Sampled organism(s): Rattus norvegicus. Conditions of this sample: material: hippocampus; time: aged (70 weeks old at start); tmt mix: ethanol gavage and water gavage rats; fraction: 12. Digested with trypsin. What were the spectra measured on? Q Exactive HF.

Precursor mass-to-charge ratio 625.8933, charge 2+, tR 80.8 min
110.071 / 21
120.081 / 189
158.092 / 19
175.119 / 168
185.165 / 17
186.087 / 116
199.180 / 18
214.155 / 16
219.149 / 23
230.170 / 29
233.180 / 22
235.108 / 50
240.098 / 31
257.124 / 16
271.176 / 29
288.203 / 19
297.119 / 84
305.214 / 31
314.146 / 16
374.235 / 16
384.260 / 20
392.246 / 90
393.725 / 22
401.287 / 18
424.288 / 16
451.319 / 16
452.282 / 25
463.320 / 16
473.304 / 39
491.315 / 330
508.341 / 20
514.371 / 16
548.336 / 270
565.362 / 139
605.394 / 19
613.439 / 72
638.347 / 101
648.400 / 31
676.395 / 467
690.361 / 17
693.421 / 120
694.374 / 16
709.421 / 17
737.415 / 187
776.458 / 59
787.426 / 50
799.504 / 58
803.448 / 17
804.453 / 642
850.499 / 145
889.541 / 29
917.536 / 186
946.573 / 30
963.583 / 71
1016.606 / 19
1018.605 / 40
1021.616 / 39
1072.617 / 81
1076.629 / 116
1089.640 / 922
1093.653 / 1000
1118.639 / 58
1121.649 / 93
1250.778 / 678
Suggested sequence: (tmtpro)-FGEVILIR, confident
Mods: a TMTpro tag on the N-terminus; Formula: C53[13C]7H100N12[15N]2O14; Calculated mass: 1249.7719 Da; Precursor mass error: +0.1 ppm; Matched intensity: 26%; Bonds covered: 6 of 7; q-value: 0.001; Species: Rattus norvegicus; Termini: one end was not made by the enzyme; Order not shown by the fragments: G2-E3
Assignments:
- imm F, 120.081
- y1-NH3, 158.092
- y1, 175.119
- y2-NH3, 271.176
- y2, 288.203
- tag ion, 305.214
- y3-NH3, 384.260
- y3, 401.287
- a1, 424.288
- b1, 452.282
- y4, 514.371
- y5, 613.439
- b3, 638.347
- a4, 709.421
- b4, 737.415
- y7, 799.504
- b5, 850.499
- b6, 963.583
- precursor, 1250.778